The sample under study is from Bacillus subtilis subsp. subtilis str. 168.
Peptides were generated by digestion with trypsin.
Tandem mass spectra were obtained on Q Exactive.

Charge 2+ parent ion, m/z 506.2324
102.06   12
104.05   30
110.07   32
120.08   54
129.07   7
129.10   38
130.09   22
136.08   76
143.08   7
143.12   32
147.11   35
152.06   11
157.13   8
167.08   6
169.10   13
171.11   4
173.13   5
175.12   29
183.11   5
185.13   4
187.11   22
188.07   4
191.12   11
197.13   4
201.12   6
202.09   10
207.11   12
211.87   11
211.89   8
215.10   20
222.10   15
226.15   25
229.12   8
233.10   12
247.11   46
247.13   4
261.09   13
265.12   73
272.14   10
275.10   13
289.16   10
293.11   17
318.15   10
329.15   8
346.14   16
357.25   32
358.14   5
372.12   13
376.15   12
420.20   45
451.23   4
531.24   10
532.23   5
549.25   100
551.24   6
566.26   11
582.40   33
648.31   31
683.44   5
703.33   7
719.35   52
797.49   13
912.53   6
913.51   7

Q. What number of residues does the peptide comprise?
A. 8 amino acid residues.

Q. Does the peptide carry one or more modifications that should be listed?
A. Negative.

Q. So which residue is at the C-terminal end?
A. Arginine (R).

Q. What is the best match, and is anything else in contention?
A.
1. EYAVEMNR (very high)

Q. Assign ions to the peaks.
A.
102.06 a1
104.05 immonium M
136.08 immonium Y
143.12 int(AV-28)
171.11 int(AV)
175.12 y1
201.12 int(VE-28)
229.12 int(VE)
233.10 int(EM-28)
261.09 int(EM)
265.12 a2
272.14 y2-17
275.10 b2-18
289.16 y2
293.11 b2
346.14 b3-18
420.20 y3
531.24 y4-18
549.25 y4
648.31 y5
719.35 y6

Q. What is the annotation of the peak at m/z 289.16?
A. The peak at m/z 289.16 is y2: the last 2 residues (NR), charge 1+.